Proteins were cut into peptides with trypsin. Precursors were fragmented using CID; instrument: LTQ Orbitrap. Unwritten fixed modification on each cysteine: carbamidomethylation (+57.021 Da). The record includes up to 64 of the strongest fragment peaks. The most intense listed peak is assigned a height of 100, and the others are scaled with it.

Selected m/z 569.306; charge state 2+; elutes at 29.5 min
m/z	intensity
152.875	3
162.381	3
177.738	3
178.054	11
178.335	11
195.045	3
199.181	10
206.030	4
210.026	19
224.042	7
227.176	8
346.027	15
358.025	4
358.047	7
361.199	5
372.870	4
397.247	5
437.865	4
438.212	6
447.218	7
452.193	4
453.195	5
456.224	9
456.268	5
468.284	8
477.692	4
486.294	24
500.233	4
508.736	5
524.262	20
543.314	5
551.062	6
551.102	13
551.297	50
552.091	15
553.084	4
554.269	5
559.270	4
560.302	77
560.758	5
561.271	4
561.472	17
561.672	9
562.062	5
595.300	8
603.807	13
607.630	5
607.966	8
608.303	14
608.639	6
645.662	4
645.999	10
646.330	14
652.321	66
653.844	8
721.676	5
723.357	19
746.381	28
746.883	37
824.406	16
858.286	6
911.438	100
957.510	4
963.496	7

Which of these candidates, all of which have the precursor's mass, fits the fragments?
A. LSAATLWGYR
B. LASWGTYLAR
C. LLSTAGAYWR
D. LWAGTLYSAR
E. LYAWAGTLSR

LLSTAGAYWR, choice C.

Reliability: 0.99
Ions assigned:
| m/z | ion |
|---|---|
| 361.199 | y2+ |
| 524.262 | y3+ |
| 595.300 | y4+ |
| 652.321 | y5+ |
| 723.357 | y6+ |
| 824.406 | y7+ |
| 911.438 | y8+ |
| 456.224 | y8++ |
| 227.176 | b2+ |
| 486.294 | b5+ |
| 543.314 | b6+ |
| 963.496 | b9+ |
| 447.218 | y8-H2O++ |
| 397.247 | b4-H2O+ |
| 468.284 | b5-H2O+ |
| 199.181 | a2+ |
| 560.302 | p-H2O++ |